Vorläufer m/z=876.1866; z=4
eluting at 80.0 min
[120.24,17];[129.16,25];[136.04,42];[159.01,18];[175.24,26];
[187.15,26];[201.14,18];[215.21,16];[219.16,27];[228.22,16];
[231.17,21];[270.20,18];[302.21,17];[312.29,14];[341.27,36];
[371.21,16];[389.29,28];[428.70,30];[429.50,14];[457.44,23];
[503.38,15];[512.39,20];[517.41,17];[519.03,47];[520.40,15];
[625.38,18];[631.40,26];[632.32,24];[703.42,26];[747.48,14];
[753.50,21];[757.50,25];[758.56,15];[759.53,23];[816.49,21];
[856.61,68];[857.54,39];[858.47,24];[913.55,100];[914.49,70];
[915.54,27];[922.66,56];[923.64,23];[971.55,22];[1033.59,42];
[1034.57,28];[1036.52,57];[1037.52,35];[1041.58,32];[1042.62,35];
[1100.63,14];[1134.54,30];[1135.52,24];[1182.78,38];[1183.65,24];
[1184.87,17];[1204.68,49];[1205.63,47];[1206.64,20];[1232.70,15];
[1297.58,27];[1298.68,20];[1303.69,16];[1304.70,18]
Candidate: SSLTQSNTSLGSDSTLSSTSGSLVYQGPGAELLTR (prob. 90%)
Modifications: none; Chemical formula: C145H241N41O59; Theoretical neutral mass: 3500.7118 Da; Explained intensity: 39%; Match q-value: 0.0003; Protein: Rab11 family-interacting protein 5 (Rab11fip5, Q8R361); Protein's organism: Mus musculus; Measured neutral mass: 3500.717 Da
Marked peaks: {"175.24": "y1", "389.29": "y3", "631.40": "y5", "759.53": "y7", "856.61": "y8", "428.70": "y8 2+", "913.55": "y9", "457.44": "y9 2+", "1041.58": "y10", "1204.68": "y11", "1303.69": "y12", "517.41": "b5", "971.55": "b20 2+", "270.20": "b3-H2O", "371.21": "b4-H2O or y3-H2O", "136.04": "imm Y", "857.54": "y8 iso1", "914.49": "y9 iso1", "1205.63": "y11 iso1"}

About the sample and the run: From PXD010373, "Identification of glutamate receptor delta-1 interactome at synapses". Sample source (organism): Mus musculus. Sample conditions: strain: Swiss; material: brain synaptic membrane fraction; time: postnatal day 15; extract: immunoprecipitation, on-bead tryptic digest. Digestion of the proteins employed trypsin. Fragmentation was carried out by HCD, with Orbitrap Fusion Lumos as the instrument. MS2 resolution: low (0.5 m/z tolerance).